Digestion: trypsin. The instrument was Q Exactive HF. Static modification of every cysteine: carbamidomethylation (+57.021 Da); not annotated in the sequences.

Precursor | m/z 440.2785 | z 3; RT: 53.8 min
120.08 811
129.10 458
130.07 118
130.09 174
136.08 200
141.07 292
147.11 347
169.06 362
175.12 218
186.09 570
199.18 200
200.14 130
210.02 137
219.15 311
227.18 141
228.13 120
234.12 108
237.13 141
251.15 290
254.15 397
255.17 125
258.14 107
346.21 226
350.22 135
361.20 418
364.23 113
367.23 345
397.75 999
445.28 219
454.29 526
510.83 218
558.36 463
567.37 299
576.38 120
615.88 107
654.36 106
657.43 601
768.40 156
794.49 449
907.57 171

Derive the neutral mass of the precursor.
1317.814 Da, i.e. (m/z − 1.00728) × 3.

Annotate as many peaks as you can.
y1 +K	147.11
y3 +AQ	346.21
y4 +V	445.28
y5 +L	558.36
y6 +V	657.43
y7 +H	794.49
y7^2	397.75
y8 +I	907.57
y8^2	454.29
y9^2 +L	510.83
y10^2 +L	567.37
b2 +AN	186.09
y1-H2O	129.10
y1-NH3	130.09
y2-NH3	258.14
y11-NH3^2	615.88
b2-NH3	169.06
int. LL-CO	199.18
int. NL-CO	200.14
int. LL	227.18
int. NL	228.13
int. HV	237.13
int. IH	251.15
int. IHV	350.22
int. LIH	364.23

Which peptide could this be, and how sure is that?
ANLLIHVLVAQK
Reliability: 99%

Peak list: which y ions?
y1, y3, y4, y5, y6, y7, y8, y9 and y10.

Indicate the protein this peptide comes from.
Fatty acid synthase subunit alpha (FAS2, P43098), residues 148 to 159; it is shared, with other genes numbering 1.

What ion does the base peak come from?
The signal at m/z 397.75 corresponds to y7^2, namely the last 7 residues (HVLVAQK), charge 2+.